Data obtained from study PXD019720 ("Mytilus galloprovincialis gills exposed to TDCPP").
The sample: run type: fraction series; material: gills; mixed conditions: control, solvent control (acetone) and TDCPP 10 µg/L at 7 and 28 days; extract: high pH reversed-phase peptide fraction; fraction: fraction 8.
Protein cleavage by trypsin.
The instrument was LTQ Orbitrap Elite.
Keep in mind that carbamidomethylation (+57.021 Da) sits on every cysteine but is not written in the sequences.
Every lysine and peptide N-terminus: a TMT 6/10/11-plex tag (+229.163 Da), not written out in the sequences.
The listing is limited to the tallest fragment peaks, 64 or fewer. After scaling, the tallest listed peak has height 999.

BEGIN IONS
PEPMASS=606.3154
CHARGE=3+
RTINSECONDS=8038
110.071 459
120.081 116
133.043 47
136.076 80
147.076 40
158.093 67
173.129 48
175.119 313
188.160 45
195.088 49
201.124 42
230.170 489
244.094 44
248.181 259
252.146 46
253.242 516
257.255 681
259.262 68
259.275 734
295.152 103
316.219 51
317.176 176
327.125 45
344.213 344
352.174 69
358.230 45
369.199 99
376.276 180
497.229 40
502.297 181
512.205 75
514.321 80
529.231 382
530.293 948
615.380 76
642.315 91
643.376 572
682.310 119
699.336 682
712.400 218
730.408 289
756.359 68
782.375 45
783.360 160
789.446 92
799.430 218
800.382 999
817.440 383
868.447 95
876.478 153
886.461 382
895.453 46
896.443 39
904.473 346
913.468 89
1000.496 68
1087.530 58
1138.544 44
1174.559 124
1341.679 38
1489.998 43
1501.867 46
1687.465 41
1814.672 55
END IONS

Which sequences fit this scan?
{"NWLSSSLTGLCGHR": 0.99}

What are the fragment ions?
800.382  y7
530.293  b2
699.336  y6
643.376  b3
230.170  intact tag
110.071  H immonium
817.440  b5
529.231  y4
886.461  b6-H2O
904.473  b6
344.213  b1
175.119  y1
730.408  b4
712.400  b4-H2O
799.430  b5-H2O
502.297  a2
783.360  y7-NH3
876.478  a6
1174.559  y11
682.310  y6-NH3
295.152  y2-NH3
369.199  y3
789.446  a5
642.315  y5
913.468  y8
615.380  a3
512.205  y4-NH3
352.174  y3-NH3
1000.496  y9
158.093  y1-NH3
1087.530  y10
316.219  a1
195.088  int. GH
173.129  int. LS-CO
133.043  C(cam) immonium
895.453  y8-H2O
782.375  y7-H2O
201.124  int. LS
896.443  y8-NH3

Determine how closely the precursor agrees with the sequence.
The m/z calculates to 606.3157, so the error is -0.5 ppm.

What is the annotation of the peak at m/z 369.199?
It is y3 at m/z 369.199: the last 3 residues (GHR), charge 1+.

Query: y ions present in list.
y1, y3, y4, y5, y6, y7, y8, y9, y10 and y11.